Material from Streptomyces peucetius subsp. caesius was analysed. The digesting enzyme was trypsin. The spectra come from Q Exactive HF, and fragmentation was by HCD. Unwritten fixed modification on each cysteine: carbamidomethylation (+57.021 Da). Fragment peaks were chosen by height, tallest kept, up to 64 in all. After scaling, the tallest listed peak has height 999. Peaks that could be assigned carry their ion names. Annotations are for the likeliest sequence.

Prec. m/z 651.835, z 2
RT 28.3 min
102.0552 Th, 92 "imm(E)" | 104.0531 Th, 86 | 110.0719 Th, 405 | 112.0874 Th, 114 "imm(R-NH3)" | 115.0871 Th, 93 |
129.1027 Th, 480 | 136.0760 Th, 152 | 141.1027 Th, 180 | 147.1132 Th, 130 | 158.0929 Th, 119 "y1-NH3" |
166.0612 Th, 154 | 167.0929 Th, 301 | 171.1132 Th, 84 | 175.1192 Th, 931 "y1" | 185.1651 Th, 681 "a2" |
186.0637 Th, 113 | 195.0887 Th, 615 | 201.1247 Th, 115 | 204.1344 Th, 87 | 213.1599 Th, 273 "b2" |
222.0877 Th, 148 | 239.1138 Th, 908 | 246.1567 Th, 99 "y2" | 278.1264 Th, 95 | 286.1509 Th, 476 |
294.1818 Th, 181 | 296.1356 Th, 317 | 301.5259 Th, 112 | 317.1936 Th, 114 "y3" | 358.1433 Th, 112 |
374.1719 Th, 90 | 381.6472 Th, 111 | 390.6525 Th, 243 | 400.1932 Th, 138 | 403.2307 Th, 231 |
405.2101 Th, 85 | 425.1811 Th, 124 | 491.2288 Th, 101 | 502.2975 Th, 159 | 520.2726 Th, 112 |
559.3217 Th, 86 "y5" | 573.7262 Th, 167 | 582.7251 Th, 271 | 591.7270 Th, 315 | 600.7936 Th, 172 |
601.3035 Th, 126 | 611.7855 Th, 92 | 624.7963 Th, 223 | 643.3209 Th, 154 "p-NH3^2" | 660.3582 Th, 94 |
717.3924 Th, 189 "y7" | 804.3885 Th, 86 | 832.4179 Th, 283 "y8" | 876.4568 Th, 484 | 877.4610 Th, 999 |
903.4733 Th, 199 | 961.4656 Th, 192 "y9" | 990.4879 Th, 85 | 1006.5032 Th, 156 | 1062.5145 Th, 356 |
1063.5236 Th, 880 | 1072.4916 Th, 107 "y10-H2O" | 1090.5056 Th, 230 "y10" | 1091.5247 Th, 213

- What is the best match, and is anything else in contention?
  1. LVEEDGTEIAAR - confident

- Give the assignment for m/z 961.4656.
  The peak at m/z 961.4656 is y9: the last 9 residues (EDGTEIAAR), charge 1+.